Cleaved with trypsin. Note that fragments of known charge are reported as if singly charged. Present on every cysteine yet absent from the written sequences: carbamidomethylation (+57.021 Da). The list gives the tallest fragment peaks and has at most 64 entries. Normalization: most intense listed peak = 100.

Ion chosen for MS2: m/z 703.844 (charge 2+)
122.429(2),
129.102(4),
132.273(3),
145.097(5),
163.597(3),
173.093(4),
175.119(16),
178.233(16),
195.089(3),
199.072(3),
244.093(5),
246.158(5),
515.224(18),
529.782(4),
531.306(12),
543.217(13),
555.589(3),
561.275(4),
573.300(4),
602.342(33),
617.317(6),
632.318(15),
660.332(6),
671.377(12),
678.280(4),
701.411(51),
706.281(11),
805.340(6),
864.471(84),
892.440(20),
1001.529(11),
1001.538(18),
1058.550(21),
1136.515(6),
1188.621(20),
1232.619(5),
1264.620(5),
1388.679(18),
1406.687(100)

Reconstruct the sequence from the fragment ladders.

The 2+ precursor ion, m/z 703.844, has neutral mass 1405.673 Da.

y series, reading in from the C-terminus, initial value water plus a proton (19.018):
y1 175.119: +156.101 = R
y2 246.158: +71.039 = A
y4 531.306: +285.148 = a gap (could be E + R, or V + W, in either order)
y5 602.342: +71.036 = A
y6 701.411: +99.069 = V
y7 864.471: +163.060 = Y
y8 1001.529: +137.058 = H
y9 1058.550: +57.021 = G
y11 1232.619: +174.069 = possibly S + S
The gap from the last y ion to the whole peptide (MH+) is 174.06, which corresponds to possibly S + S

b ions in order from the N-terminus, measured from a proton (1.007):
b(n) 543.217: +542.210 = a stretch that the mass alone does not identify
b(n) 706.281: +163.064 = Y
b(n) 805.340: +99.059 = V

Reading, N- to C-terminus: <174.06><174.069>GHYVA<285.148>AR (unresolved stretches are given as masses).

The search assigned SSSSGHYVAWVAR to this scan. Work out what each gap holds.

174.06: SS, 174.064 by calculation
174.069: SS, 174.064 by calculation
285.148: WV, 285.148 by calculation
The whole peptide comes to 1405.674 Da, against 1405.673 measured.

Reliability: 0.99
Fragment ions: parent 1406.687, y7 864.471, y6 701.411, y5 602.342, y9 1058.550, a6 515.224, y1 175.119, b6 543.217, y4 531.306, b7 706.281, y8 1001.529, y12²⁺ 660.332, b8 805.340, y2 246.158, b3-H2O 244.093, y11 1232.619, y10²⁺ 573.300, y9²⁺ 529.782, int(GH) 195.089